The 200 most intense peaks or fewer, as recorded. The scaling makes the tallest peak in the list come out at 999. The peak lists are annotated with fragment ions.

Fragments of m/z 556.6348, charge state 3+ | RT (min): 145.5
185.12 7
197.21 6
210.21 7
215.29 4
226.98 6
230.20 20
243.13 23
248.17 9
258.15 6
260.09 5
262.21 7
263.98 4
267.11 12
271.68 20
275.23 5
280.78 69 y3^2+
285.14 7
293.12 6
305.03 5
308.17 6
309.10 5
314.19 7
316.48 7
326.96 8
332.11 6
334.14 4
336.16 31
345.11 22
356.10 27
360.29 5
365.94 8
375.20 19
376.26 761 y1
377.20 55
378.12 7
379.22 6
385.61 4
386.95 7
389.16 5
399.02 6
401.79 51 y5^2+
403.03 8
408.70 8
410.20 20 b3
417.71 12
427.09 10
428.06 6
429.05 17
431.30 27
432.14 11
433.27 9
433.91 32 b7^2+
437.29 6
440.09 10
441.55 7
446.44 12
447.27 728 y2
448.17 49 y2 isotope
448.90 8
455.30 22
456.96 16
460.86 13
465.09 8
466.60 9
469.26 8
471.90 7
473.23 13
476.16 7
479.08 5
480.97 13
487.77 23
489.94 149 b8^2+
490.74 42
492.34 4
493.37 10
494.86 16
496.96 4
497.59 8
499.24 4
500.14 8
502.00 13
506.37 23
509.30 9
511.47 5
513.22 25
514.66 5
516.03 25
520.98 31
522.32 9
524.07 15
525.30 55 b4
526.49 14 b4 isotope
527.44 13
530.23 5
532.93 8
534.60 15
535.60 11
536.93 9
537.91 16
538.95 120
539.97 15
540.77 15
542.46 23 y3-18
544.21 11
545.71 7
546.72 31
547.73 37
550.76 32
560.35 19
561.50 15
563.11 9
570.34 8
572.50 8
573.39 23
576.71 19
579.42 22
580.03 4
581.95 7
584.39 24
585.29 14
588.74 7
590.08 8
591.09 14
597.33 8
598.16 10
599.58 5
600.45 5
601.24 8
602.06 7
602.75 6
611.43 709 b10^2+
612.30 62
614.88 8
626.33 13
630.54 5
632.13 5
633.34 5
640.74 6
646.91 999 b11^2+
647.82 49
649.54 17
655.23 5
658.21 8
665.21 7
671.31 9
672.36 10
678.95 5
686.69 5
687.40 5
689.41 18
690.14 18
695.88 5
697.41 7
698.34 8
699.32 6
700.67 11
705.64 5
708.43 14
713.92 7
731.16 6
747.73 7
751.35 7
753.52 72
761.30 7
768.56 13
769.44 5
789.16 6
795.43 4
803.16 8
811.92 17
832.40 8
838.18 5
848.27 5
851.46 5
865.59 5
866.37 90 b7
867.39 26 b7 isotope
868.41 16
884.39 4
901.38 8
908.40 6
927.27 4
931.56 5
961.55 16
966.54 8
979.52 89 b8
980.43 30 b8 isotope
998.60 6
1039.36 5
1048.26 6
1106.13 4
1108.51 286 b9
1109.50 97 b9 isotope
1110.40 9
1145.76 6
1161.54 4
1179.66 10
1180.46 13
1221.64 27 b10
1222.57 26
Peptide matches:
* FFDDPMLLELAK(tmt), probability 99%
PTMs: a TMT 6/10/11-plex tag on K12
Theoretical neutral mass: 1666.8843 Da
Precursor error: -1.0 ppm
Intensity explained: 66%
Bond coverage: 7 of 11
Order not shown by the fragments: F1-D3, P5-L7

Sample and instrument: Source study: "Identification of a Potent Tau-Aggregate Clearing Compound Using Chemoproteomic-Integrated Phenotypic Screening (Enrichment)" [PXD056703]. Biological source: Homo sapiens. The sample: strain: SH-SY5Y; material: cell lysate; extract: streptavidin enrichment of probe-labelled proteins. The sample was digested using trypsin. Fragment spectra were generated by CID and measured on Orbitrap Fusion Lumos. Fragment masses are of low resolution, good to about 0.5 m/z.